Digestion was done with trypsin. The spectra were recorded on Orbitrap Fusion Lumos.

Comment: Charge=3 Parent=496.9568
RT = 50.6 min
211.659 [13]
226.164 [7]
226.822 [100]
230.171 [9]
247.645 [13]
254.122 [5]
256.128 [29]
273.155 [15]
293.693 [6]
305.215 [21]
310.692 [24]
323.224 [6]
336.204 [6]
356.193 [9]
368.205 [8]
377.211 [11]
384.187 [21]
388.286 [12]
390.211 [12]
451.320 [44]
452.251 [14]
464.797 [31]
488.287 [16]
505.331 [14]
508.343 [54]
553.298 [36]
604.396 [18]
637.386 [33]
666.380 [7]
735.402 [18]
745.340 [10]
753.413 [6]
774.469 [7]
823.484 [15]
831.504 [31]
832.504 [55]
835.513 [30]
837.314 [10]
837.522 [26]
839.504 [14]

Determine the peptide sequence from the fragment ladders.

Precursor record: m/z 496.9568 | charge 3+ | neutral mass 1487.849 Da.

y-ion ladder, read starting at the C-terminus, from H2O plus a proton (19.018):
y1 451.320: +432.302 = K(+304.21)
y2 508.343: +57.023 = G
y3 637.386: +129.043 = E
y? 823.484: +186.098 = possibly W, or S + V
From the final y ion to the full peptide (MH+): 665.37 = a gap, left open

b ladder, read from the N-terminal end, beginning with a proton (1.007):
b1 452.251: +451.244 = M(+15.99) with the terminal +304.21
b2 553.298: +101.047 = T
b3 666.380: +113.082 = L/I
b4 753.413: +87.033 = S

Across the two ladders, b 753.413 to the complement of y 637.386: 99.06 = V

For the matched peptide, (tmtpro)-M(ox)TISVEGK(tmtpro), the calculated mass is 1487.851 Da. These steps cannot tell L from I.

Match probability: 0.99
Matched peaks: 226.164 y1²⁺, 305.215 whole tag, 451.320 y1, 452.251 b1, 508.343 y2, 553.298 b2, 637.386 y3, 666.380 b3, 735.402 b4-H2O, 753.413 b4, 823.484 y5